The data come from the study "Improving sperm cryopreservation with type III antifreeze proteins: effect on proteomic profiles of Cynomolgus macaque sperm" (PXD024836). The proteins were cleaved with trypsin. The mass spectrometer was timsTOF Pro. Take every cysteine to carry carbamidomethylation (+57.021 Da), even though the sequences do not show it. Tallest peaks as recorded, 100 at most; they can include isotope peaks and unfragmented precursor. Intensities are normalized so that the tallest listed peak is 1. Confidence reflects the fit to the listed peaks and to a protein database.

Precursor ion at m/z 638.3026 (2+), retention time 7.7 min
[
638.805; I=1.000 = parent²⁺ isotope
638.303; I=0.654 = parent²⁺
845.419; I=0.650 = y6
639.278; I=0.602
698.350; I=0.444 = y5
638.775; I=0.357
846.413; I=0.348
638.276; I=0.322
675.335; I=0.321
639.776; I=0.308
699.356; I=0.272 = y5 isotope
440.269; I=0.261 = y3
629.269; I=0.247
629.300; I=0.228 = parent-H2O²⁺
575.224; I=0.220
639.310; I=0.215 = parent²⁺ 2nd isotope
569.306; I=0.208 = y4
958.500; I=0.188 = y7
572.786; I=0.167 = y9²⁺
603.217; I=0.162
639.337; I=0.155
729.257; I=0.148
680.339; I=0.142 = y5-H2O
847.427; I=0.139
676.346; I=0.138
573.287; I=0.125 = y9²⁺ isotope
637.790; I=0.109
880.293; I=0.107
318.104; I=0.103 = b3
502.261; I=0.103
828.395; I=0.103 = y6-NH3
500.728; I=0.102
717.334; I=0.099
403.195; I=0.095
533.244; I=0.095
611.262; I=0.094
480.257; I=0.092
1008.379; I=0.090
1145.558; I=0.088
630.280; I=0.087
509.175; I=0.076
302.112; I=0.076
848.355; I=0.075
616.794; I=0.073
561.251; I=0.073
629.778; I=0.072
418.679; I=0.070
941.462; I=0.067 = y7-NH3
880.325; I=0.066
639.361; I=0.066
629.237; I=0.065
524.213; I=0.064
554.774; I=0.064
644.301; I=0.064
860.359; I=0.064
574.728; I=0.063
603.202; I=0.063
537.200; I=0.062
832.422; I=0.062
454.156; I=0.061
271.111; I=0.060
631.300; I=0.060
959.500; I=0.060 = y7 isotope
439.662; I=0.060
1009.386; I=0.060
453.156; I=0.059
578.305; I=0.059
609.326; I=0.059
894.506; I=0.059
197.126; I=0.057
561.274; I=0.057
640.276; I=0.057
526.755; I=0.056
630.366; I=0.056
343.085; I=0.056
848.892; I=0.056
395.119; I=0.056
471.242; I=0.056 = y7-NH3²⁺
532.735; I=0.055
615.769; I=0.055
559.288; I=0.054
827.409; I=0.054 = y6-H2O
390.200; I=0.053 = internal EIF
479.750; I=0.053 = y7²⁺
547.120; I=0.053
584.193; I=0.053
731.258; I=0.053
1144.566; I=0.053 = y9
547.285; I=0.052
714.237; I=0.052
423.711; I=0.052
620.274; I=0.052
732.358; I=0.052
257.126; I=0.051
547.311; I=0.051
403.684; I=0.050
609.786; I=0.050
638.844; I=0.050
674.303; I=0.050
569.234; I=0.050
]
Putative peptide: MGEIFEEHRK
Match confidence: 99%
PTMs: none
Calculated mass: 1274.6078 Da
Error: -13.4 ppm
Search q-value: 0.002
Observed mass: 1274.591 Da